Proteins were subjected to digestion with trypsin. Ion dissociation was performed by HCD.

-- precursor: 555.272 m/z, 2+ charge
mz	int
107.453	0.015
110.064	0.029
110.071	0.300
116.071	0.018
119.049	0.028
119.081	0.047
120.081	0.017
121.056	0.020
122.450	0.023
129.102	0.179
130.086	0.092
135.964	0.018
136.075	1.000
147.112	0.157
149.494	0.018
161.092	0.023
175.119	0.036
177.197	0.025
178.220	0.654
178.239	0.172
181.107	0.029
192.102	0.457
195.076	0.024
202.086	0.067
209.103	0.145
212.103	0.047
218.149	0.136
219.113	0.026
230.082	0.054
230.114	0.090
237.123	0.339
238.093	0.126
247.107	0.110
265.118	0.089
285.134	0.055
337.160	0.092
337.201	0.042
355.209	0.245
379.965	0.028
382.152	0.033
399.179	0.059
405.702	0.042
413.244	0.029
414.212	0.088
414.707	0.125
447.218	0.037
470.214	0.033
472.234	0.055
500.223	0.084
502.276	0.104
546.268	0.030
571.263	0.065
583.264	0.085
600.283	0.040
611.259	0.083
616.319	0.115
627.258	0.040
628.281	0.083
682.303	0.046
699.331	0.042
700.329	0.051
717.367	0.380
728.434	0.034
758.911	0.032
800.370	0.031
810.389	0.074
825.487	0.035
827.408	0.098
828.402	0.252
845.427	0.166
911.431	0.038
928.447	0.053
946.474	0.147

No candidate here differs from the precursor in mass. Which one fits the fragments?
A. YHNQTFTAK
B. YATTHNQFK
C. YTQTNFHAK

Answer: C, YTQTNFHAK.

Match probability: 99%
Fragment matches: 110.071 immonium H; 120.081 immonium F; 129.102 y1-H2O; 130.086 y1-NH3; 136.075 immonium Y; 147.112 y1; 181.107 int HA-CO; 209.103 int HA; 212.103 int TQ-H2O; 218.149 y2; 230.114 int TQ; 237.123 a2; 247.107 b2-H2O; 265.118 b2; 285.134 int FH; 337.201 y3-H2O; 355.209 y3; 399.179 int NFH; 414.212 y7-H2O++; 414.707 y7-NH3++; 470.214 int NFHA; 500.223 int TNFH; 502.276 y4; 546.268 p-H2O++; 616.319 y5; 717.367 y6; 827.408 y7-H2O; 828.402 y7-NH3; 845.427 y7; 946.474 y8